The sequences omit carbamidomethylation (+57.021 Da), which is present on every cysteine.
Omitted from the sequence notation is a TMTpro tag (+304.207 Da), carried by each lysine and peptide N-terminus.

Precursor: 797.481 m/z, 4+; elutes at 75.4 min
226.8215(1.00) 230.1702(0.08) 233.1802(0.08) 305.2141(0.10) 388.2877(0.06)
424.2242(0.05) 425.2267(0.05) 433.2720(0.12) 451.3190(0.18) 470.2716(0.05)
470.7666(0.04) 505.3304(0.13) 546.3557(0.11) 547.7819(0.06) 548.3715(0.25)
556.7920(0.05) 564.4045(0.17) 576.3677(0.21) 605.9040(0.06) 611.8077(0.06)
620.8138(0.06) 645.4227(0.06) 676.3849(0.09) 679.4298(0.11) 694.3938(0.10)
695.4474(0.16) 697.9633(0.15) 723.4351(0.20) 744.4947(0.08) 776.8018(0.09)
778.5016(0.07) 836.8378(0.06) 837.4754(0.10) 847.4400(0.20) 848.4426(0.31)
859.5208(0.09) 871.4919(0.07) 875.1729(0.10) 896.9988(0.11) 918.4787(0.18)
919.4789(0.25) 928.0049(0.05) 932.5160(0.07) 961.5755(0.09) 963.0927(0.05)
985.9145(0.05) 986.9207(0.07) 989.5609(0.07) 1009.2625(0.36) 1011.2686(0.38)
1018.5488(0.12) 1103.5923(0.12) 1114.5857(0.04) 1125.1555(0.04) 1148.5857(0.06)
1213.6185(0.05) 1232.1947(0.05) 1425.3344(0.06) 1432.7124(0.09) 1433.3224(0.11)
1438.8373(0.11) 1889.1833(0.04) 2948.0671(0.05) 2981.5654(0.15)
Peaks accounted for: {"whole tag": 305.2141, "b1": 433.2720, "y1": 451.3190, "b2": 546.3557, "y2": 564.4045, "y5++": 605.9040, "b3": 645.4227, "y3": 679.4298, "y11+++": 695.4474, "y7++": 697.9633, "b4": 744.4947, "y13+++": 776.8018, "y4": 778.5016, "b15+++": 836.8378, "b5": 859.5208, "b16+++": 875.1729, "b11++": 896.9988, "b12++": 932.5160, "b7": 1103.5923}
Sequence: QIVVDEDAKADAIKVDLK (prob. 99%)
Mods: only the fixed ones | Formula: C118[13C]28H248N26[15N]8O42 | Monoisotopic mass: 3185.9018 Da | Explained intensity: 26% | Backbone bonds with an ion: 13 of 17 | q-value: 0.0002 | Source protein: peptidylprolyl isomerase (ppiC, Q6MRQ6)

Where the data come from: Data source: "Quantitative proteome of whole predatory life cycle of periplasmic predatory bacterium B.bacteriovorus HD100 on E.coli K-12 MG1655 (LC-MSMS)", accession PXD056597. The sample analysed here came from Bdellovibrio bacteriovorus HD100. Sample details: strain: HD100 and K-12 MG1655; material: cell pellet; genotype: wild type; medium: Ca/HEPES buffer. The digest was prepared with trypsin. Instrument = Orbitrap Fusion Lumos.